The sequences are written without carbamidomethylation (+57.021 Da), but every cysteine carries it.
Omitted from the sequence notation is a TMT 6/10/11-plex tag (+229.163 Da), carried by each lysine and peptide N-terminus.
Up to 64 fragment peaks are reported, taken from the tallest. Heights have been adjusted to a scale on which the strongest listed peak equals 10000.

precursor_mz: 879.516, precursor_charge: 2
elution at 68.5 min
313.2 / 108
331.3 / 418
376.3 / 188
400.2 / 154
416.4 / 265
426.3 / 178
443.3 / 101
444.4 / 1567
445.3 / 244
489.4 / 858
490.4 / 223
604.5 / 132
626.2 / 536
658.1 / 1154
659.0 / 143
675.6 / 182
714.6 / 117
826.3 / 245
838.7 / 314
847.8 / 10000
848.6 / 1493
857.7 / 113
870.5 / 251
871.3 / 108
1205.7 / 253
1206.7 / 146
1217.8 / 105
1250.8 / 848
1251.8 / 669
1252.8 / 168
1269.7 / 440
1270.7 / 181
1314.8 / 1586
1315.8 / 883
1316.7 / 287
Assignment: TIPPAQM[Oxidation]VADLK 99%
Modified residues: oxidation on M7
Calculated monoisotopic mass: 1757.0163 Da
Backbone bonds with an ion: 5 of 11
Source protein: Bicarbonate transport ATP-binding protein CmpC (cmpC, Q55107)
Position in protein: 432-443
Protein's organism: Synechococcus elongatus
Observed mass: 1757.017 Da
Order not fixed by the main ion series: P3-A9
Matched peaks:
313.2 / 108 = unassigned
331.3 / 418 = b1
376.3 / 188 = y1
400.2 / 154 = unassigned
416.4 / 265 = a2
426.3 / 178 = b2-H2O
443.3 / 101 = unassigned
444.4 / 1567 = b2
445.3 / 244 = b2 M+1
489.4 / 858 = y2
490.4 / 223 = y2 M+1
604.5 / 132 = y3
626.2 / 536 = unassigned
658.1 / 1154 = y10++
659.0 / 143 = unassigned
675.6 / 182 = unassigned
714.6 / 117 = unassigned
826.3 / 245 = unassigned
838.7 / 314 = unassigned
847.8 / 10000 = unassigned
848.6 / 1493 = unassigned
857.7 / 113 = unassigned
870.5 / 251 = precursor-H2O++
871.3 / 108 = unassigned
1205.7 / 253 = unassigned
1206.7 / 146 = unassigned
1217.8 / 105 = unassigned
1250.8 / 848 = unassigned
1251.8 / 669 = unassigned
1252.8 / 168 = unassigned
1269.7 / 440 = b10
1270.7 / 181 = b10 M+1
1314.8 / 1586 = y10
1315.8 / 883 = y10 M+1
1316.7 / 287 = unassigned

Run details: Species of origin: Synechococcus elongatus PCC 7942 = FACHB-805. The digestion used trypsin. Data were collected with CID fragmentation on Orbitrap Fusion Lumos. The fragment scans are low resolution (about ±0.5 m/z).